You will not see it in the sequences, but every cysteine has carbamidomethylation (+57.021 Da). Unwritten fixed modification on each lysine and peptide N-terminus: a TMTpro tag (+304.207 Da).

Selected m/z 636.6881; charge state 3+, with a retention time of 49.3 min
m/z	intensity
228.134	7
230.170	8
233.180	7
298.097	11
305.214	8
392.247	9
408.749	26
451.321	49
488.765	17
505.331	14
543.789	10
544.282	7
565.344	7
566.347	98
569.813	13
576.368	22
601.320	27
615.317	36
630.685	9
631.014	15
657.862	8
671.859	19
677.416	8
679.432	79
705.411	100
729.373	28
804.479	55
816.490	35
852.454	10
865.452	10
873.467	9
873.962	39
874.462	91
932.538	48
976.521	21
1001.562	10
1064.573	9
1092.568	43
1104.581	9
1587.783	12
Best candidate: SLAEVQCHLDK
Probability: 99%
Theoretical neutral mass: 1907.0432 Da | Precursor error: -0.4 ppm | Matched intensity: 76% | Bonds covered: 10 of 10 | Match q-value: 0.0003 | Precursor neutral mass: 1907.042 Da | Order not fixed by the main ion series: none
Ions assigned: 705.411 [b4], 566.347 [y2], 679.432 [y3], 804.479 [b5], 451.321 [y1], 932.538 [b6], 1092.568 [b7], 615.317 [b8 2+], 816.490 [y4], 729.373 [b10 2+], 408.749 [y4 2+], 576.368 [b3], 976.521 [y5], 671.859 [b9 2+], 488.765 [y5 2+], 631.014 [prec-NH3 3+], 505.331 [b2], 298.097 [internal-CH], 543.789 [y6-H2O 2+], 1064.573 [a7], 1104.581 [y6], 392.247 [b1], 630.685 [prec-H2O 3+], 305.214 [cleaved tag], 677.416 [a4], 544.282 [y6-NH3 2+], 228.134 [internal-VQ]

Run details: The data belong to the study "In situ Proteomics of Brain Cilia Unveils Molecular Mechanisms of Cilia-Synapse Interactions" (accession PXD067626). This sample is of Mus musculus origin. Conditions of this sample: extract: streptavidin-enriched biotinylated proteins; fraction: fraction 6. The sample was digested using trypsin. How were the ions fragmented? By HCD.